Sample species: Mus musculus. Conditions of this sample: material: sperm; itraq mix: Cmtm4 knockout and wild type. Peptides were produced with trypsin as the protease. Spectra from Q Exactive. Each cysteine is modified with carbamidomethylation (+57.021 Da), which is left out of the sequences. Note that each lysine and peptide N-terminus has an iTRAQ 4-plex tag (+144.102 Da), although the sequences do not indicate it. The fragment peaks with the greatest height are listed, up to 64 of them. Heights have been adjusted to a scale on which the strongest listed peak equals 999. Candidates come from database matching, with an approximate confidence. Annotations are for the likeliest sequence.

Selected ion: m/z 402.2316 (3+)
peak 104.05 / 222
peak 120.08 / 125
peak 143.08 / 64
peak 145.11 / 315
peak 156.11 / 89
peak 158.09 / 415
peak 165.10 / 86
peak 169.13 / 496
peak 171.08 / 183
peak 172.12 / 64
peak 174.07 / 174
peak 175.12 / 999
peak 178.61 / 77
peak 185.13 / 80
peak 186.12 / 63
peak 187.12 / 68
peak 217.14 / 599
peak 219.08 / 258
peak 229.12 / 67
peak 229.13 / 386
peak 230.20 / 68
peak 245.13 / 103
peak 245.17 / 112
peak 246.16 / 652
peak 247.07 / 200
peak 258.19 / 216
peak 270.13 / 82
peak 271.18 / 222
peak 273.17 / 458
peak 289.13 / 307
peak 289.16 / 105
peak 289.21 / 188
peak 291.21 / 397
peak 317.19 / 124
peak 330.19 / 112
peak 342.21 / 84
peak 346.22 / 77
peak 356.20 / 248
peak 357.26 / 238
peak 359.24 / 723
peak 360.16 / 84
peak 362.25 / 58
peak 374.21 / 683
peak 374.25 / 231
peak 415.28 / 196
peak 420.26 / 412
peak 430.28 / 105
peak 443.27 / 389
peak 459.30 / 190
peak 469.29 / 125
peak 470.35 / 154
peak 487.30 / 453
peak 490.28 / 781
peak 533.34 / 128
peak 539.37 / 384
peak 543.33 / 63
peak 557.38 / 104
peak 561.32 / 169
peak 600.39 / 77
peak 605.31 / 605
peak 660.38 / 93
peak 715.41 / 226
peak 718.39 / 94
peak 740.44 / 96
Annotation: y1+ at 175.12; y2+ at 246.16; y3+ at 359.24; y4+ at 490.28; y5+ at 605.31; y6+ at 718.39; b1+ at 273.17; b2+ at 374.21; b3+ at 487.30; b4+ at 600.39; b5+ at 715.41; y1-NH3+ at 158.09; y2-NH3+ at 229.13; y3-NH3+ at 342.21; b2-H2O+ at 356.20; b3-H2O+ at 469.29; a1+ at 245.17; a2+ at 346.22; a3+ at 459.30; int IA at 185.13; int MI-CO at 217.14; int DM-CO at 219.08; int LD at 229.12; int MI at 245.13; int DM at 247.07; int LDM at 360.16; immonium M at 104.05; tag ion at 145.11
Top hit: QTLLDMIAR (0.99)
Molecular formula: C49[13C]3H93N14[15N]O15S
Theoretical neutral mass: 1203.6767 Da
Precursor error: -3.1 ppm
Intensity explained: 60%
Bond coverage: 8 of 8
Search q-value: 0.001
Precursor neutral mass: 1203.673 Da